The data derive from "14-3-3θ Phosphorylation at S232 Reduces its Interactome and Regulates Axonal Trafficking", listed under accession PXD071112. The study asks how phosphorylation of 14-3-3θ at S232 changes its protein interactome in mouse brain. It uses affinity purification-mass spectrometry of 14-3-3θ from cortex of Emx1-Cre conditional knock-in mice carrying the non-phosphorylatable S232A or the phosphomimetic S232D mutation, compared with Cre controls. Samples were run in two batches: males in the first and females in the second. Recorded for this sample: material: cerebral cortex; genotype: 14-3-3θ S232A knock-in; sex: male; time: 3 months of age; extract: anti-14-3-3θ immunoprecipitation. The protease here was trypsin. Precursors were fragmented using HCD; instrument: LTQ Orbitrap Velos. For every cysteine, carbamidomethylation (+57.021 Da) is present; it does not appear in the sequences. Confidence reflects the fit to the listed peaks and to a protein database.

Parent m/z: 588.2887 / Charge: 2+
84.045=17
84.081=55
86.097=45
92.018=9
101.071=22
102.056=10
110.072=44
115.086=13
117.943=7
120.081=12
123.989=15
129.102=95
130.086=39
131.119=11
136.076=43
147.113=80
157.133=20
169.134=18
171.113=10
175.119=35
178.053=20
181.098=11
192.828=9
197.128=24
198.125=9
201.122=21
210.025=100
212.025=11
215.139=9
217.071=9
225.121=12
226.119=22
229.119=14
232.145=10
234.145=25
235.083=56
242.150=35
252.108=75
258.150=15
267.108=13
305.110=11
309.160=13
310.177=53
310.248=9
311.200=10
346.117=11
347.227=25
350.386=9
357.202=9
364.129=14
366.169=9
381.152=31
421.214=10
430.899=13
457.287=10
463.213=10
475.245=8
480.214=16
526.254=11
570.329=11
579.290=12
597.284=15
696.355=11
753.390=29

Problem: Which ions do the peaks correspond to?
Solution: y1 147.113; y2 310.177; y4 526.254; y5 597.284; y6 696.355; b2 252.108; b3 381.152; b4 480.214; b5 579.290; y1-18 129.102; y1-17 130.086; y3-18 421.214; b2-17 235.083; b3-17 364.129; immonium E-18 84.045; immonium K-17 84.081; immonium E 102.056; immonium H 110.072; immonium Y 136.076

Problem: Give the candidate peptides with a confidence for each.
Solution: NHEVVASEYK
Posterior probability: 0.99
Other possibilities: none

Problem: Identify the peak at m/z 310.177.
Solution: At m/z 310.177 the ion is y2, which denotes the last 2 residues (YK), charge 1+.